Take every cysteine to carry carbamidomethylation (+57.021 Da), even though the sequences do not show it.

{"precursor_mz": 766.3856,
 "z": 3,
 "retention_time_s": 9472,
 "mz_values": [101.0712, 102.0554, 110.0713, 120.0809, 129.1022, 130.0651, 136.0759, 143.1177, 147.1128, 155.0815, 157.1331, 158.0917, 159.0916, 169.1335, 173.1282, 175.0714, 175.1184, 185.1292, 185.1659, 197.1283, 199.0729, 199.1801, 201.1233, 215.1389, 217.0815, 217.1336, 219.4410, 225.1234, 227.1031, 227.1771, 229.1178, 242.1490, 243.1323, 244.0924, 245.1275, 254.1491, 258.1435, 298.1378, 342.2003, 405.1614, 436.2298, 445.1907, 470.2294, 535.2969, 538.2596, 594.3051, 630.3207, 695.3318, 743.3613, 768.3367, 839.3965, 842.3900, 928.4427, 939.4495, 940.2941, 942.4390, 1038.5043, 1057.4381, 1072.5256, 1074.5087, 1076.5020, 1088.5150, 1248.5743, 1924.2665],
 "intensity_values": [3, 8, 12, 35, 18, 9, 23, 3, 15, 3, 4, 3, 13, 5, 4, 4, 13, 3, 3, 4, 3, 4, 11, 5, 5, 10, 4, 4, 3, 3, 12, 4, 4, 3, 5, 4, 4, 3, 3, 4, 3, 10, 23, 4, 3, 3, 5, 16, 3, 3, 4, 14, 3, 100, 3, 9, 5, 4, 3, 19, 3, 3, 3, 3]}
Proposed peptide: WTQTLSELDLAVPFCVNFR as its M+1 isotope (90%)
Modified residues: only the fixed ones; Backbone bonds with an ion: 9 of 18; From protein: Nuclear migration protein nudC (NUDC, Q9Y266); Position in protein: 174-192; Taxon: Homo sapiens; Neutral mass: 2296.135 Da (M+1 peak); Residues the ladder does not order: W1-L5, S6-D9, L10-A11, N17-F18
Assignments: 939.4495: y7 | 120.0809: imm. F | 470.2294: y7^2 | 1074.5087: b9 | 695.3318: y5 | 842.3900: y6 | 159.0916: imm. W | 175.1184: y1 | 229.1178: internal LD | 201.1233: internal LS | 217.1336: internal PF-CO | 445.1907: internal SELD | 102.0554: imm. E | 215.1389: internal TL | 630.3207: b5 | 1038.5043: y8 | 217.0815: internal SE | 245.1275: internal PF | 169.1335: internal VP-CO | 197.1283: internal VP | 173.1282: internal LS-CO | 405.1614: internal PFC | 225.1234: internal EL-H2O | 243.1323: internal EL | 535.2969: y4 | 157.1331: internal LA-CO | 158.0917: y1-NH3 | 101.0712: imm. Q | 342.2003: internal LDL | 436.2298: y3 | 199.0729: internal SE-H2O | 185.1292: internal LA

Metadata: This sample is of Homo sapiens origin. Experimental condition: strain: primary erythroid progenitor (CFU-E) cells; material: whole cell lysate; clinical group: healthy donor; treatment: unstimulated, growth factor deprived; method: label-free LC-MS/MS, Q Exactive. Peptides were produced with trypsin as the protease. Fragmented using HCD.